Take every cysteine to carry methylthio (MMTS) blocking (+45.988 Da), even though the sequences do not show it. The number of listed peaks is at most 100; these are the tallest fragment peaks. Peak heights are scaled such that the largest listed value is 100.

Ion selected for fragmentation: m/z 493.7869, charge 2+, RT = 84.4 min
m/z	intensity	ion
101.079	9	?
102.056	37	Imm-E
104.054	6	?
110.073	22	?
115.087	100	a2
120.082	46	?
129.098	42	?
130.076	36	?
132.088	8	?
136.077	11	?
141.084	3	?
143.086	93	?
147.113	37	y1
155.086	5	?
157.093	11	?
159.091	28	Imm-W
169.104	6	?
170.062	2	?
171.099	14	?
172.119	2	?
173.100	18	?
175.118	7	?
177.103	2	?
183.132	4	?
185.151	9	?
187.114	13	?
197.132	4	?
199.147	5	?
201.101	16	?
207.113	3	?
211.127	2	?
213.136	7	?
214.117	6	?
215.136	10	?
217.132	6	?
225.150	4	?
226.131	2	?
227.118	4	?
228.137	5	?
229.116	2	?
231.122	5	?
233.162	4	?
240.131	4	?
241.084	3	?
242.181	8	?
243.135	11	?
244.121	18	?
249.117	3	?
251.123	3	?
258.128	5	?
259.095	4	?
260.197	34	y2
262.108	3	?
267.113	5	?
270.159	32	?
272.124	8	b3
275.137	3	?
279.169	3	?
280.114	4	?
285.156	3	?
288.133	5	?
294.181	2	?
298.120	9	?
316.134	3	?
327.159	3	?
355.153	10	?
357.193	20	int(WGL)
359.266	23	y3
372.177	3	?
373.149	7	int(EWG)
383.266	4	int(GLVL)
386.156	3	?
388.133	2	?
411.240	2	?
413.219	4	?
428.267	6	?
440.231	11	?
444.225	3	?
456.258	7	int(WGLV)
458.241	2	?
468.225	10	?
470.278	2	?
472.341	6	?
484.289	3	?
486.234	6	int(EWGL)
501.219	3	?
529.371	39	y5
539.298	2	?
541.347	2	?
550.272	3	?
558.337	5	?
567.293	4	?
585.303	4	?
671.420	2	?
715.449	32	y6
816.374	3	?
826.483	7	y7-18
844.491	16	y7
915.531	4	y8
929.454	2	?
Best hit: AAEWGLVLK (0.99)
Modified residues: none
Theoretical neutral mass: 985.5597 Da
Precursor error: -0.4 ppm
Backbone bonds with an ion: 7 of 8
Neutral mass: 985.559 Da

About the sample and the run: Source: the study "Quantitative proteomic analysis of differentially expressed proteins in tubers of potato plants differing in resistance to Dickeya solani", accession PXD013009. Sample origin: Solanum tuberosum. Digestion of the proteins employed trypsin. The instrument was Q Exactive.